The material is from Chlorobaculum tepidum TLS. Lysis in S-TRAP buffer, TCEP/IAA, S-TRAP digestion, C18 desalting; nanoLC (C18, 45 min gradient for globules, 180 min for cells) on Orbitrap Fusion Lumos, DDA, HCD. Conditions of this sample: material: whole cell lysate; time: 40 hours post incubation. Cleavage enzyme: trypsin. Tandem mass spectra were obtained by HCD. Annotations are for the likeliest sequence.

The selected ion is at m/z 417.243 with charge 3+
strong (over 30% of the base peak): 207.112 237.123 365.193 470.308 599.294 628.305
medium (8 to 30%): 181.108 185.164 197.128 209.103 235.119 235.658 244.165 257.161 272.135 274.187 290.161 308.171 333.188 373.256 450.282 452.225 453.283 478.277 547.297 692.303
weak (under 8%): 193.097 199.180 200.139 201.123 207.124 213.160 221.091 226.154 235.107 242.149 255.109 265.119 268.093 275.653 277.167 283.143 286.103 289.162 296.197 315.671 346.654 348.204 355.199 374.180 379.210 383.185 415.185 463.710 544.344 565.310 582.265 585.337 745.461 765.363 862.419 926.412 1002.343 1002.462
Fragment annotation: {"y(2) +PK": 244.165, "y(5) +TAK": 544.344, "b(2) +TY": 265.119, "y(2)-H2O": 226.154, "a(2)": 237.123}
Assignment: TYGALSLTAKPK
Confidence: 90%
Modified residues: none
Intensity explained: 7%